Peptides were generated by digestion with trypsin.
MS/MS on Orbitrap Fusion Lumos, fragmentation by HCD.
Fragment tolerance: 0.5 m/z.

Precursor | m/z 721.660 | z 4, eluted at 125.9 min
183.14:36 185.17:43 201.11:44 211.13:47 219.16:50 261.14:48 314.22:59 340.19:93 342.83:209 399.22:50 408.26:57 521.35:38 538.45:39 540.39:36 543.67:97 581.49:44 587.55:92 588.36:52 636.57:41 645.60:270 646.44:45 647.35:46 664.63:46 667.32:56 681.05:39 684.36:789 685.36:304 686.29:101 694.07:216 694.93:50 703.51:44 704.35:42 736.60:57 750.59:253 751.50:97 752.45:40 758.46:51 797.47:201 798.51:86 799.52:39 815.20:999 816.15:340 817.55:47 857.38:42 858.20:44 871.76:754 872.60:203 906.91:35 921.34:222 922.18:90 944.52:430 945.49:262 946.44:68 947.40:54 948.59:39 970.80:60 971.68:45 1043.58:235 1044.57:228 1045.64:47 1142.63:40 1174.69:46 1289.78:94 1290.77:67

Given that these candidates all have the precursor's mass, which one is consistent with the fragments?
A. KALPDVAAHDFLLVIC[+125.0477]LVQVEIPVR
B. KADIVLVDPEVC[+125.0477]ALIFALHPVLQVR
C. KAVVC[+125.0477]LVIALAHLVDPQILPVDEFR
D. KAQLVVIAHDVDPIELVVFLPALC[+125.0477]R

D

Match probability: 0.99
Fragment ions: 183.14 (b2-NH3), 342.83 (y5^2+), 399.22 (y6^2+), 538.45 (b10^2+), 540.39 (b5), 543.67 (b15^3+), 645.60 (b12^2+), 667.32 (y5-NH3), 684.36 (y5), 685.36 (y5 13C), 694.07 (b13^2+), 750.59 (b14^2+), 797.47 (y6), 798.51 (y6 13C), 815.20 (b15^2+), 871.76 (b16^2+), 921.34 (b17^2+), 944.52 (y7), 945.49 (y7 13C), 970.80 (b18^2+), 1043.58 (y8), 1142.63 (y9), 1174.69 (b11), 1289.78 (b12), 1290.77 (b12 13C)